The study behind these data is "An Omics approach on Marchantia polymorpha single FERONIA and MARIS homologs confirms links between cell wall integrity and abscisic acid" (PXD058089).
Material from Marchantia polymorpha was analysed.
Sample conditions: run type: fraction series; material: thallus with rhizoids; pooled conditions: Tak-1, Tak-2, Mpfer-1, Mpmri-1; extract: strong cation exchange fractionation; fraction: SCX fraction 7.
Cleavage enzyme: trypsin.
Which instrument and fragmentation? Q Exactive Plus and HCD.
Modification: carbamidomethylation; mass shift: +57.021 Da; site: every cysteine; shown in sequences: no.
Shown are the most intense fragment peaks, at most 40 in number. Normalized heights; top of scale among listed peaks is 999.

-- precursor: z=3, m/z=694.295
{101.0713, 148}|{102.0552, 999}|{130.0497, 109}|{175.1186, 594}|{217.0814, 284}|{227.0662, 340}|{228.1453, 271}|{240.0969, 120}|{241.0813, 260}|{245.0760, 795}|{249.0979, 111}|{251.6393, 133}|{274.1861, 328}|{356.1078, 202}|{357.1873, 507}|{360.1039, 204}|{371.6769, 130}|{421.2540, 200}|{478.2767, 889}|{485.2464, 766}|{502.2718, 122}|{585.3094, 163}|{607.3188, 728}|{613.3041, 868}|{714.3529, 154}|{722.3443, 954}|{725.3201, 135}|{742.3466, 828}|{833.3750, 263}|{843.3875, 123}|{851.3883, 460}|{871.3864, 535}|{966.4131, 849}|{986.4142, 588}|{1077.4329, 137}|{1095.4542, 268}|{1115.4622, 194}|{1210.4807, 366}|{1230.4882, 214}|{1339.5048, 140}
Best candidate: RAEQQEEDEDEDEGFVR 99%
Elemental formula: C83H125N25O38
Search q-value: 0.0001
Order taken from the database: R1-A2
Fragment ions: 175.1186 -> y1 | 274.1861 -> y2 | 421.2540 -> y3 | 478.2767 -> y4 | 607.3188 -> y5 | 722.3443 -> y6 | 851.3883 -> y7 | 966.4131 -> y8 | 1095.4542 -> y9 | 1210.4807 -> y10 | 228.1453 -> b2 | 357.1873 -> b3 | 485.2464 -> b4 | 613.3041 -> b5 | 742.3466 -> b6 | 371.6769 -> b6^2+ | 871.3864 -> b7 | 986.4142 -> b8 | 1115.4622 -> b9 | 1230.4882 -> b10 | 833.3750 -> y7-H2O | 725.3201 -> b6-NH3 | 585.3094 -> a5 | 714.3529 -> a6 | 217.0814 -> internal ED-CO | 227.0662 -> internal ED-H2O | 245.0760 -> internal ED | 360.1039 -> internal DED | 101.0713 -> imm Q | 102.0552 -> imm E